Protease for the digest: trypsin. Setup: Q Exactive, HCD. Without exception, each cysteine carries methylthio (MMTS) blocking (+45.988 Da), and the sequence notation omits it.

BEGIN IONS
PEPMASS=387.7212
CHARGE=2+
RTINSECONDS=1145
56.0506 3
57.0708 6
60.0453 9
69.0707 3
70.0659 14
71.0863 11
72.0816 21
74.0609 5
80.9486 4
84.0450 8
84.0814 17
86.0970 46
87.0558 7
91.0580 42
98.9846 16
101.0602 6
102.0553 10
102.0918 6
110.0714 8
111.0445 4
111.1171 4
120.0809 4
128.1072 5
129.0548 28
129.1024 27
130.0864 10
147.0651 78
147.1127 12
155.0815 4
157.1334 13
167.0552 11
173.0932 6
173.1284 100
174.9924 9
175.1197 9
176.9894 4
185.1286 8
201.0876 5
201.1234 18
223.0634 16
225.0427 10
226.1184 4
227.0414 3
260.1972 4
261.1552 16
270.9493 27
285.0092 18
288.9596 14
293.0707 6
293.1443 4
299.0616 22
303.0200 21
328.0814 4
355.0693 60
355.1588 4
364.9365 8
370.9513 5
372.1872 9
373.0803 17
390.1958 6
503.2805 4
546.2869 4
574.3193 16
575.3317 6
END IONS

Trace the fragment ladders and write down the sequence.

Charge 2+ and m/z 387.7212 put the neutral mass of the precursor at 773.428 Da.

y series read C-terminus first; origin at water plus a proton (19.018):
y1 147.1127: +128.0949 = K
y2 261.1552: +114.0425 = N
y3 390.1958: +129.0406 = E
y4 503.2805: +113.0847 = L/I
y5 574.3193: +71.0388 = A
End of the y ladder to MH+: 200.12 = a gap that fits L/I + S, or T + V (order open)

So far the sequence reads <gap 200.12>ALENK, with masses in place of the unread parts. Mass does not tell L from I, so L stands for either.

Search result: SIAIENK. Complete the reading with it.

200.12 Da is SI, whose residues add up to 200.116.
Peptide mass: 773.428 Da (calculated).

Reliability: confident, 99%
Peaks accounted for:
* 173.1284 = a2
* 86.0970 = immonium L/I
* 129.1024 = y1-H2O
* 201.1234 = b2
* 84.0814 = immonium K-NH3
* 574.3193 = y5
* 261.1552 = y2
* 147.1127 = y1
* 102.0553 = immonium E
* 130.0864 = y1-NH3
* 60.0453 = a1
* 372.1872 = y3-H2O
* 84.0450 = immonium E-H2O
* 87.0558 = immonium N
* 390.1958 = y3
* 503.2805 = y4